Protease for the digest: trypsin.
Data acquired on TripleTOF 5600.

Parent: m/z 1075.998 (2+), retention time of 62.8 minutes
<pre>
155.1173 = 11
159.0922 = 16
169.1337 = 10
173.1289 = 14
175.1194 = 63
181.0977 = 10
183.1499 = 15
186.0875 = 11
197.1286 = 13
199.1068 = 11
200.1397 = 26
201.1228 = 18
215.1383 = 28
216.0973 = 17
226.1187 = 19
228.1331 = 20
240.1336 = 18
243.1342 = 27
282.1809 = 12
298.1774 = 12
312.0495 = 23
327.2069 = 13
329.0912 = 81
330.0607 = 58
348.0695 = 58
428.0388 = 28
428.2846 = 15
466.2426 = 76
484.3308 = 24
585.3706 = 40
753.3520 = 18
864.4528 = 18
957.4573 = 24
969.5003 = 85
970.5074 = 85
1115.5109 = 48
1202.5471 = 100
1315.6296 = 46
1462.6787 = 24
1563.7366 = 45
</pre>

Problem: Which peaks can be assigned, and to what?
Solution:
- int(IS-CO), 173.1289
- y1, 175.1194
- b2, 186.0875
- int(IS), 201.1228
- int(IE-CO), 215.1383
- int(GTG), 216.0973
- int(IE), 243.1342
- b3-NH3, 329.0912
- y3, 466.2426
- y6, 753.3520
- y10, 1115.5109
- y11, 1202.5471
- y12, 1315.6296
- y14, 1563.7366

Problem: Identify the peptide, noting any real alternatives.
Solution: QGC(+57.02)IETFISGTGFATDYQR, 99%

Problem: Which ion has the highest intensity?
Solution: mz=1202.5471; ion=y11; description=the last 11 residues (SGTGFATDYQR), charge 1+